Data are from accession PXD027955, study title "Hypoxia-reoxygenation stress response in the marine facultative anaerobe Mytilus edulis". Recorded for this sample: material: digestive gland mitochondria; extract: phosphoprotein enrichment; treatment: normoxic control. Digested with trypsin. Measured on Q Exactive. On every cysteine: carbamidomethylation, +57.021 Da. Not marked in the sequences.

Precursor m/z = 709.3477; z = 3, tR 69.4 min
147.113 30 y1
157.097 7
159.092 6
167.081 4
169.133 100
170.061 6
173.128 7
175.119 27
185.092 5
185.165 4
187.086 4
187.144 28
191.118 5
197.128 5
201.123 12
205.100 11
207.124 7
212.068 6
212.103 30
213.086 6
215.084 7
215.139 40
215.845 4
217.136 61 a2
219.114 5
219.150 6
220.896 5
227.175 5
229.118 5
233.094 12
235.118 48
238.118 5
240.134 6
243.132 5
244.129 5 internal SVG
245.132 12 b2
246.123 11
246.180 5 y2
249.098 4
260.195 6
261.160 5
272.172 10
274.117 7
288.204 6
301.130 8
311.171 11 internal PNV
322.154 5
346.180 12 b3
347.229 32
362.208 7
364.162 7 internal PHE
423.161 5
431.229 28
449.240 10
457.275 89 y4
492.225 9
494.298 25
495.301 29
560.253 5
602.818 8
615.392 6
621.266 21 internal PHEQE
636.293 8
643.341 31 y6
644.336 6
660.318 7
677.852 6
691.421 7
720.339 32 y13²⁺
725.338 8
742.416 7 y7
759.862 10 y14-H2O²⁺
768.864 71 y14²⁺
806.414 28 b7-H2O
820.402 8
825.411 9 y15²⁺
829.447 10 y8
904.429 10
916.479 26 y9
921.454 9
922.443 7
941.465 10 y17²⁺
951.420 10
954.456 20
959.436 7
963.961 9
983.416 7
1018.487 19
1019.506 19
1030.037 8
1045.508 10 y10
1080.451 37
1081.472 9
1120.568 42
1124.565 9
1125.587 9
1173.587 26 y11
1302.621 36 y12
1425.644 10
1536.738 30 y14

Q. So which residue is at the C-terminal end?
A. That is lysine (K).

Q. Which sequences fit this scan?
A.
* LMTMIPHEQESSVGEPNVK: 0.99

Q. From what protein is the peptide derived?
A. EHD1 (MEDL_62611, A0A8S3UZJ1), residues 354 to 372.